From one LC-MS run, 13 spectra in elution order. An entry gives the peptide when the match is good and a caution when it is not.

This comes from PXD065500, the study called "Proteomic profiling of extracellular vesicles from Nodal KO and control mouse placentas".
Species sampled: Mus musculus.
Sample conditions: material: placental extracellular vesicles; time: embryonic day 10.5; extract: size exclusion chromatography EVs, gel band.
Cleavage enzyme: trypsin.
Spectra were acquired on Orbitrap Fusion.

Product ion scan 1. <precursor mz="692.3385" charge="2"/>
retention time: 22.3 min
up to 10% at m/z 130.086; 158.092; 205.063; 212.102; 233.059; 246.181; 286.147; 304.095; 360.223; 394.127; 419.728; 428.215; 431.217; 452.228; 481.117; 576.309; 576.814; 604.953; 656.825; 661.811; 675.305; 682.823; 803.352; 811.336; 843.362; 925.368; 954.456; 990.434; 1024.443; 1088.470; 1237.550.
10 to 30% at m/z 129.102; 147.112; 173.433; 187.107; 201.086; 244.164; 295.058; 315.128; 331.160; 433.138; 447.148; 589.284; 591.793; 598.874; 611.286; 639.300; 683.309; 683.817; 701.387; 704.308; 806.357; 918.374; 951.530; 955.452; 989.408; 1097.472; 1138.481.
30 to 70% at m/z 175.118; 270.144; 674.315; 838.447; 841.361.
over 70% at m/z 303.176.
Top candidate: AC[+58.0055]AELHQNVNVK
Probability: 0.90
Other contenders: -
Peaks accounted for:
| m/z | ion |
|---|---|
| 129.102 | y1-H2O |
| 130.086 | y1-NH3 |
| 147.112 | y1 |
| 205.063 | a2 |
| 233.059 | b2 |
| 246.181 | y2 |
| 304.095 | b3 |
| 360.223 | y3 |
| 419.728 | y7^2+ |
| 433.138 | b4 |
| 576.309 | y10^2+ |
| 576.814 | y10^2+ M+1 |
| 656.825 | y11^2+ |
| 683.817 | prec-NH3^2+ |
| 701.387 | y6 |
| 811.336 | b7 |
| 838.447 | y7 |
| 925.368 | b8 |
| 951.530 | y8 |
| 1024.443 | b9 |
| 1138.481 | b10 |
| 1237.550 | b11 |

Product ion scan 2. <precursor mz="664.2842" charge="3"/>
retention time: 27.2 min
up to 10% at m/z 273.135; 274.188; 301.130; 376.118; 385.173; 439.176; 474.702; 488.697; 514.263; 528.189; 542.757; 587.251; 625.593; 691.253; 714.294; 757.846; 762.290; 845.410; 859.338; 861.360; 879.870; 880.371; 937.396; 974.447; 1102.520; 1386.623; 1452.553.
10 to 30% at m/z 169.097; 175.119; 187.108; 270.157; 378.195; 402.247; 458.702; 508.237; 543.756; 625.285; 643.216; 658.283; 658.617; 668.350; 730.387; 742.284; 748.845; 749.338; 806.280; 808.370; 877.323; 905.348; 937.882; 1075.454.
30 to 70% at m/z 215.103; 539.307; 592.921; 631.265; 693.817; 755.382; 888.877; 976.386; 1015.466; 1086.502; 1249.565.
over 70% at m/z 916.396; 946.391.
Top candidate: VDC[+58.0055]TQHYAVC[+58.0055]SEHQVR
Probability: 0.90
Other contenders: -
Peaks accounted for:
| m/z | ion |
|---|---|
| 175.119 | y1 |
| 187.108 | a2 |
| 215.103 | b2 |
| 270.157 | y4^2+ |
| 273.135 | internal HY-CO |
| 274.188 | y2 |
| 301.130 | internal HY |
| 376.118 | b3 |
| 378.195 | y6^2+ |
| 402.247 | y3 |
| 458.702 | y7^2+ |
| 488.697 | b8^2+ |
| 508.237 | y8^2+ |
| 528.189 | internal C[+58.0055]TQH |
| 539.307 | y4 |
| 543.756 | y9^2+ |
| 592.921 | y14^3+ |
| 625.285 | y10^2+ |
| 631.265 | y15^3+ |
| 658.283 | prec-H2O^3+ |
| 658.617 | prec-NH3^3+ |
| 668.350 | y5 |
| 693.817 | y11^2+ |
| 714.294 | a6 |
| 742.284 | b6 |
| 748.845 | y12-H2O^2+ |
| 749.338 | y12-NH3^2+ |
| 755.382 | y6 |
| 757.846 | y12^2+ |
| 808.370 | y13^2+ |
| 859.338 | b14^2+ |
| 879.870 | y14-H2O^2+ |
| 880.371 | y14-NH3^2+ |
| 888.877 | y14^2+ |
| 905.348 | b7 |
| 916.396 | y7 |
| 937.882 | y15-NH3^2+ |
| 946.391 | y15^2+ |
| 976.386 | b8 |
| 1015.466 | y8 |
| 1075.454 | b9 |
| 1086.502 | y9 |
| 1249.565 | y10 |
| 1386.623 | y11 |
| 1452.553 | b12 |
Another precursor seems to contribute: ILQEDPTNTAAR (2+), giving y7 730.387, y8 845.410, y9 974.447, y10 1102.520

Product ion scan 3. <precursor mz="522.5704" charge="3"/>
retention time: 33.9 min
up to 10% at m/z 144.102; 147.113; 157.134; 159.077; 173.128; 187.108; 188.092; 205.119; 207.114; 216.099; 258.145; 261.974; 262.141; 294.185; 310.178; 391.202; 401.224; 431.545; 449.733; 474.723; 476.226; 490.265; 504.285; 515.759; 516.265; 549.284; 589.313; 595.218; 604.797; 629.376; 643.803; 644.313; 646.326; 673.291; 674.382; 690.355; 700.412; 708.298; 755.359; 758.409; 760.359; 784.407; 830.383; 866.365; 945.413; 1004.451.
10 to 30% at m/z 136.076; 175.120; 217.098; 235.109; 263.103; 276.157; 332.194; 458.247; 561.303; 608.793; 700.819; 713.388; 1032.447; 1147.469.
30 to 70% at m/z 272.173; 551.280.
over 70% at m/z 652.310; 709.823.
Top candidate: FDSDADNPRFEPR
Probability: 0.99
Other contenders: -
Peaks accounted for:
| m/z | ion |
|---|---|
| 175.120 | y1 |
| 235.109 | a2 |
| 263.103 | b2 |
| 272.173 | y2 |
| 449.733 | y7-NH3^2+ |
| 458.247 | y7^2+ |
| 515.759 | y8^2+ |
| 551.280 | y9^2+ |
| 608.793 | y10^2+ |
| 643.803 | y11-NH3^2+ |
| 652.310 | y11^2+ |
| 700.819 | y12-H2O^2+ |
| 709.823 | y12^2+ |
| 784.407 | y6-NH3 |

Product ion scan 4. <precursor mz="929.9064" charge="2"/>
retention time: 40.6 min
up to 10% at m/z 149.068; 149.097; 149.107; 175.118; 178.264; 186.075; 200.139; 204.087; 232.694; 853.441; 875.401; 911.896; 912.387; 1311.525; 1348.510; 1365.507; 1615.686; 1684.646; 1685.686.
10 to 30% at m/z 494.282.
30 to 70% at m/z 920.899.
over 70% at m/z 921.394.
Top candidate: QVSSEC[+58.0055]QGEMLDYRR
Probability: 0.60
Other contenders: another sequence or form, probability 0.40
Peaks accounted for:
| m/z | ion |
|---|---|
| 175.118 | y1 |
| 200.139 | a2 |
| 494.282 | y3 |
| 853.441 | y6 |
| 920.899 | prec-H2O^2+ |
| 921.394 | prec-NH3^2+ |
| 1311.525 | y10-NH3 |
| 1348.510 | b12-NH3 |
| 1365.507 | b12 |
| 1684.646 | b14 |

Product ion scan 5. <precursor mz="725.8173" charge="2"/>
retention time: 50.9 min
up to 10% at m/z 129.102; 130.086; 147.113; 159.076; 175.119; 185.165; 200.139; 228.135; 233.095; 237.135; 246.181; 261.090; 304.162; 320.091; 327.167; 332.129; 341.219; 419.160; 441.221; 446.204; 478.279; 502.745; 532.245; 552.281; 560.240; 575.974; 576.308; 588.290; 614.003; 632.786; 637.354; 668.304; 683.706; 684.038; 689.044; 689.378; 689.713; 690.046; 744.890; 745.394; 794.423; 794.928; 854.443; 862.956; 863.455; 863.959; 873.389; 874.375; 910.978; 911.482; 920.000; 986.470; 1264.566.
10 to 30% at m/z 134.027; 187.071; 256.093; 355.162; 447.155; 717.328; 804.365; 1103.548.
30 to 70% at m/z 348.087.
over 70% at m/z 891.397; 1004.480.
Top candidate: DAC[+58.0055]VISSEFHER
Probability: 0.90
Other contenders: -
Peaks accounted for:
| m/z | ion |
|---|---|
| 159.076 | a2 |
| 175.119 | y1 |
| 187.071 | b2 |
| 233.095 | internal C[+58.0055]V-CO |
| 261.090 | internal C[+58.0055]V |
| 304.162 | y2 |
| 320.091 | a3 |
| 332.129 | internal AC[+58.0055]V |
| 348.087 | b3 |
| 419.160 | a4 |
| 441.221 | y3 |
| 446.204 | y7^2+ |
| 447.155 | b4 |
| 502.745 | y8^2+ |
| 532.245 | a5 |
| 552.281 | y9^2+ |
| 560.240 | b5 |
| 588.290 | y4 |
| 632.786 | y10^2+ |
| 668.304 | y11^2+ |
| 717.328 | y5 |
| 804.365 | y6 |
| 873.389 | y7-H2O |
| 874.375 | y7-NH3 |
| 891.397 | y7 |
| 986.470 | y8-H2O |
| 1004.480 | y8 |
| 1103.548 | y9 |
| 1264.566 | y10 |

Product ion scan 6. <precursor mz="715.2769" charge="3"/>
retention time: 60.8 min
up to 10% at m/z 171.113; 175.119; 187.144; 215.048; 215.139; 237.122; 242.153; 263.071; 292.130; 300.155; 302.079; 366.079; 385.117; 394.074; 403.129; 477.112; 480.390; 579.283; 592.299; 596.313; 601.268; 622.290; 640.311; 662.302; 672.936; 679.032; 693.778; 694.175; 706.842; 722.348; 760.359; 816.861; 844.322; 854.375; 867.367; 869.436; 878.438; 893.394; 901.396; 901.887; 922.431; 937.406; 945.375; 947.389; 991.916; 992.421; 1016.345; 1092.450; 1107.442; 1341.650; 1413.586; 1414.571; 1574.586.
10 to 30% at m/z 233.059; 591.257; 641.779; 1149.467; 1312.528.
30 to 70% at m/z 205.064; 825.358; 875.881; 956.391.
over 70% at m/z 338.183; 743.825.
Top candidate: C[+58.0055]AC[+58.0055]TYGFTGPQC[+58.0055]ERDYR
Probability: 0.90
Other contenders: -
Peaks accounted for:
| m/z | ion |
|---|---|
| 175.119 | y1 |
| 205.064 | a2 |
| 215.048 | b2-H2O |
| 233.059 | b2 |
| 263.071 | internal C[+58.0055]T |
| 338.183 | y2 |
| 366.079 | a3 |
| 394.074 | b3 |
| 477.112 | b4-H2O |
| 591.257 | y9^2+ |
| 641.779 | y10^2+ |
| 743.825 | y12^2+ |
| 825.358 | y13^2+ |
| 867.367 | y14-NH3^2+ |
| 875.881 | y14^2+ |
| 947.389 | y15-H2O^2+ |
| 956.391 | y15^2+ |
| 991.916 | y16^2+ |
| 992.421 | y16^2+ M+1 |
| 1107.442 | y8-NH3 |

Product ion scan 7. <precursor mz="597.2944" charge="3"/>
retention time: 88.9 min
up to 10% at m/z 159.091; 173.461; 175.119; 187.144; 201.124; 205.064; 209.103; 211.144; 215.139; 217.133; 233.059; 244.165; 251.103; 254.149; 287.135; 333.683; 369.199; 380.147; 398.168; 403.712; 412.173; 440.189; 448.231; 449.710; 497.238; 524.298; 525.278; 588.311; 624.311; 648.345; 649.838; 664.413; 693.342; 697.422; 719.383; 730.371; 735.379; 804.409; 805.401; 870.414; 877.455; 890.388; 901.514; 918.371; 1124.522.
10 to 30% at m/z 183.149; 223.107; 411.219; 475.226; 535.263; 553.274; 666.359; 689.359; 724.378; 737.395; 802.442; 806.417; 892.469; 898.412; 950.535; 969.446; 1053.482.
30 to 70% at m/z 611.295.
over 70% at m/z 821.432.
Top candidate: AHGSSILAC[+58.0055]APLYSWR
Probability: 0.90
Other contenders: -
Peaks accounted for:
| m/z | ion |
|---|---|
| 159.091 | immonium W |
| 175.119 | y1 |
| 183.149 | internal PL-CO |
| 201.124 | internal SI |
| 205.064 | internal AC[+58.0055]-CO |
| 209.103 | b2 |
| 211.144 | internal PL |
| 223.107 | internal YS-CO |
| 233.059 | internal AC[+58.0055] |
| 251.103 | internal YS |
| 333.683 | b7^2+ |
| 369.199 | b8^2+ |
| 411.219 | y6^2+ |
| 440.189 | b5 |
| 448.231 | y3 |
| 449.710 | b9^2+ |
| 525.278 | a6 |
| 535.263 | b6-H2O |
| 553.274 | b6 |
| 611.295 | y4 |
| 648.345 | b7-H2O |
| 666.359 | b7 |
| 724.378 | y5 |
| 737.395 | b8 |
| 804.409 | y6-NH3 |
| 805.401 | y6-NH3 M+1 |
| 821.432 | y6 |
| 870.414 | a9 |
| 892.469 | y7 |
| 898.412 | b9 |
| 969.446 | b10 |
| 1053.482 | y8 |
| 1124.522 | y9 |

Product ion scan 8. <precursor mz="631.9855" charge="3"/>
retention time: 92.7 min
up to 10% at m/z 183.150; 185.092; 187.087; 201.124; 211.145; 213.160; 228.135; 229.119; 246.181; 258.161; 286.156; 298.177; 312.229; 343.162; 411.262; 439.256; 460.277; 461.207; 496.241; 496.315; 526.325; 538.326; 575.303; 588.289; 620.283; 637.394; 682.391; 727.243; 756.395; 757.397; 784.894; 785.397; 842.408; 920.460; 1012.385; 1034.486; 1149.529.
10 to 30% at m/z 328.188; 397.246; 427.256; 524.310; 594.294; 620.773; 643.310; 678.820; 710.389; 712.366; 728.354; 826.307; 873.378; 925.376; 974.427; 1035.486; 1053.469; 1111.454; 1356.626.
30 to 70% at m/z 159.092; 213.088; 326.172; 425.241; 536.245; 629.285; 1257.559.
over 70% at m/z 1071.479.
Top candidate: IPDIVVWPTC[+58.0055]HDDVVK
Probability: 0.90
Other contenders: -
Peaks accounted for:
| m/z | ion |
|---|---|
| 159.092 | immonium W |
| 183.150 | a2 |
| 185.092 | internal PD-CO |
| 201.124 | internal DI-CO |
| 211.145 | b2 |
| 213.088 | internal PD |
| 213.160 | internal IV |
| 229.119 | internal DI |
| 246.181 | y2 |
| 258.161 | internal VW-CO |
| 286.156 | internal VW |
| 298.177 | a3 |
| 312.229 | internal IVV |
| 326.172 | b3 |
| 328.188 | internal DIV |
| 411.262 | a4 |
| 425.241 | internal PDIV |
| 427.256 | internal DIVV |
| 439.256 | b4 |
| 460.277 | y4 |
| 524.310 | internal PDIVV |
| 536.245 | y9^2+ |
| 538.326 | b5 |
| 575.303 | y5 |
| 594.294 | y15^3+ |
| 620.283 | y10-H2O^2+ |
| 620.773 | y10-NH3^2+ |
| 629.285 | y10^2+ |
| 637.394 | b6 |
| 678.820 | y11^2+ |
| 710.389 | internal PDIVVW |
| 712.366 | y6 |
| 727.243 | internal PTC[+58.0055]HDD |
| 728.354 | y12^2+ |
| 784.894 | y13^2+ |
| 785.397 | y13^2+ M+1 |
| 842.408 | y14^2+ |
| 873.378 | y7 |
| 974.427 | y8 |
| 1053.469 | y9-H2O |
| 1071.479 | y9 |
| 1257.559 | y10 |
| 1356.626 | y11 |

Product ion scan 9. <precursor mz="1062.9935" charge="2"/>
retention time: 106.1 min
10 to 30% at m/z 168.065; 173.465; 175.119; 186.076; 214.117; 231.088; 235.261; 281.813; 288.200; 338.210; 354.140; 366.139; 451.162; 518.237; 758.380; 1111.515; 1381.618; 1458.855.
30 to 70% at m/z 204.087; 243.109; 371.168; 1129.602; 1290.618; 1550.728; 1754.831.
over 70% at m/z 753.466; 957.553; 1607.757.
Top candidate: NQQFGPYC[+58.0055]GDGFPGPLTIR
Probability: 0.90
Other contenders: -
Peaks accounted for:
| m/z | ion |
|---|---|
| 175.119 | y1 |
| 243.109 | b2 |
| 288.200 | y2 |
| 354.140 | b3-NH3 |
| 371.168 | b3 |
| 518.237 | b4 |
| 753.466 | y7 |
| 957.553 | y9 |
| 1129.602 | y11 |
| 1290.618 | y12 |
| 1550.728 | y14 |
| 1607.757 | y15 |
| 1754.831 | y16 |

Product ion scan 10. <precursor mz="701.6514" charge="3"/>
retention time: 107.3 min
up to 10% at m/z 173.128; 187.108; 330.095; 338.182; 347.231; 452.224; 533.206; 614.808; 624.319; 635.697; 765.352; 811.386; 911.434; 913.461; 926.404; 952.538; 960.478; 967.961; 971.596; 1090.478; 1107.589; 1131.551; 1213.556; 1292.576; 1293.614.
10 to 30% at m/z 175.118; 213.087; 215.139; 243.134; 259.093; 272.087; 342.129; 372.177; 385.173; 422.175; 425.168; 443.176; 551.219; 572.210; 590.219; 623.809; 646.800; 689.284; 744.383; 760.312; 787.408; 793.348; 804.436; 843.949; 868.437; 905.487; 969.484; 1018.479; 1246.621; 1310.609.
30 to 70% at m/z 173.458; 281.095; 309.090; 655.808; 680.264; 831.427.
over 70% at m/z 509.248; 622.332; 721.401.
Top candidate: C[+58.0055]FIEEIPDETM[+15.9949]VIGNYR
Probability: 0.90
Other contenders: -
Peaks accounted for:
| m/z | ion |
|---|---|
| 175.118 | y1 |
| 213.087 | internal PD |
| 215.139 | internal IE-CO |
| 243.134 | internal IE |
| 259.093 | internal EE |
| 281.095 | a2 |
| 309.090 | b2 |
| 338.182 | y2 |
| 342.129 | internal PDE |
| 372.177 | internal IEE |
| 422.175 | b3 |
| 443.176 | internal PDET |
| 452.224 | y3 |
| 509.248 | y4 |
| 533.206 | b4-H2O |
| 551.219 | b4 |
| 590.219 | internal PDETM[+15.9949] |
| 622.332 | y5 |
| 623.809 | y11-CH4SO^2+ |
| 624.319 | y11-CH4SO^2+ M+1 |
| 646.800 | y11-H2O^2+ |
| 655.808 | y11^2+ |
| 680.264 | b5 |
| 689.284 | internal PDETM[+15.9949]V |
| 721.401 | y6 |
| 765.352 | a6 |
| 793.348 | b6 |
| 804.436 | y7-CH4SO |
| 868.437 | y7 |
| 905.487 | y8-CH4SO |
| 969.484 | y8 |
| 1213.556 | y10 |
| 1246.621 | y11-CH4SO |
| 1310.609 | y11 |

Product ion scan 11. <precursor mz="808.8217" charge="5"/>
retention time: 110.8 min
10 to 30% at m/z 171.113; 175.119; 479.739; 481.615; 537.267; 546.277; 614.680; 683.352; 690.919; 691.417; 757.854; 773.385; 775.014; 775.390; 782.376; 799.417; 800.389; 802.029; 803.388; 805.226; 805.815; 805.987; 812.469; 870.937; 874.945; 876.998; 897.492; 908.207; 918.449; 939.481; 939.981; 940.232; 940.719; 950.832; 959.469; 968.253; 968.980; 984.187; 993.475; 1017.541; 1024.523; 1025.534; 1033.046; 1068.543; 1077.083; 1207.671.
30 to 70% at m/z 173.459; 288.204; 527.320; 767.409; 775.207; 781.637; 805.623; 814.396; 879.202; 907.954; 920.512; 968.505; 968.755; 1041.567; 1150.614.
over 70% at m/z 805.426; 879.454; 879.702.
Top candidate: AVLKDPNDHTVC[+58.0055]YLLFANQSEKDILLRPELEELR
Probability: 0.90
Other contenders: -
Peaks accounted for:
| m/z | ion |
|---|---|
| 171.113 | b2 |
| 175.119 | y1 |
| 288.204 | y2 |
| 527.320 | b5 |
| 537.267 | b10-H2O^2+ |
| 690.919 | y11^2+ |
| 691.417 | y11^2+ M+1 |
| 757.854 | b13^2+ |
| 767.409 | y19^3+ |
| 805.226 | prec-H2O^5+ |
| 805.426 | prec-NH3^5+ |
| 805.623 | prec-NH3^5+ M+1 |
| 805.815 | prec-NH3^5+ M+2 |
| 812.469 | y13^2+ |
| 814.396 | b14^2+ |
| 870.937 | b15^2+ |
| 876.998 | y14^2+ |
| 920.512 | y15^2+ |
| 950.832 | y23^3+ |
| 1017.541 | y25^3+ |
| 1033.046 | y17-NH3^2+ |
| 1041.567 | y8 |
| 1077.083 | y18^2+ |
| 1150.614 | y19^2+ |

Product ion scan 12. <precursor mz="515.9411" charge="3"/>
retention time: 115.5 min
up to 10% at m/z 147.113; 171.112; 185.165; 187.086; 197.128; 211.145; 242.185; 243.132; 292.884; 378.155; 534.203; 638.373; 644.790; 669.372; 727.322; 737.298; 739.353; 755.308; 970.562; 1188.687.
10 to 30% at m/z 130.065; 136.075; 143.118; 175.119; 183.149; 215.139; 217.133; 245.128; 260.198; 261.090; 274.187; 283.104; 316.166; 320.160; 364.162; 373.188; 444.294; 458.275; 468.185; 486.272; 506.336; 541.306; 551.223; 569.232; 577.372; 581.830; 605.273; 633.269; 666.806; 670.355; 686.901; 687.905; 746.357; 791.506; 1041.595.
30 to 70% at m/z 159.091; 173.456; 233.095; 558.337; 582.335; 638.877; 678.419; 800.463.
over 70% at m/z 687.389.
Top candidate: VC[+58.0055]PFAGILENGIVR
Probability: 0.90
Other contenders: -
Peaks accounted for:
| m/z | ion |
|---|---|
| 175.119 | y1 |
| 233.095 | a2 |
| 261.090 | b2 |
| 274.187 | y2 |
| 316.166 | internal PFA |
| 373.188 | internal PFAG |
| 444.294 | y4 |
| 486.272 | internal PFAGI |
| 541.306 | y5-NH3 |
| 558.337 | y5 |
| 605.273 | a6 |
| 633.269 | b6 |
| 669.372 | y6-H2O |
| 670.355 | y6-NH3 |
| 687.389 | y6 |
| 746.357 | b7 |
| 800.463 | y7 |
| 970.562 | y9 |
| 1041.595 | y10 |
| 1188.687 | y11 |

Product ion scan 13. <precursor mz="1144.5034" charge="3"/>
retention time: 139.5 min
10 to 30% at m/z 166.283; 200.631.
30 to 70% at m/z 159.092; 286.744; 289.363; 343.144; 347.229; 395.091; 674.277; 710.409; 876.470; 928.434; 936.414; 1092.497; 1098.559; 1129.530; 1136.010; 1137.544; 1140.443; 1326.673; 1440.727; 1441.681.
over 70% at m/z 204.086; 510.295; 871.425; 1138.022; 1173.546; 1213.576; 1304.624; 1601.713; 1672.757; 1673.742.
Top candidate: SSWVMTC[+58.0055]AYAPSGNFVAC[+58.0055]GGLDNIC[+58.0055]SIYSLK
Probability: 0.90
Other contenders: -
Peaks accounted for:
| m/z | ion |
|---|---|
| 159.092 | immonium W |
| 343.144 | b3-H2O |
| 347.229 | y3 |
| 510.295 | y4 |
| 710.409 | y6 |
| 871.425 | y7 |
| 1098.559 | y9 |
| 1137.544 | y21^2+ |
| 1140.443 | b10-H2O |
| 1213.576 | y10 |
| 1326.673 | y11 |
| 1440.727 | y13 |
| 1601.713 | y14 |
| 1672.757 | y15 |
| 1673.742 | y15 M+1 |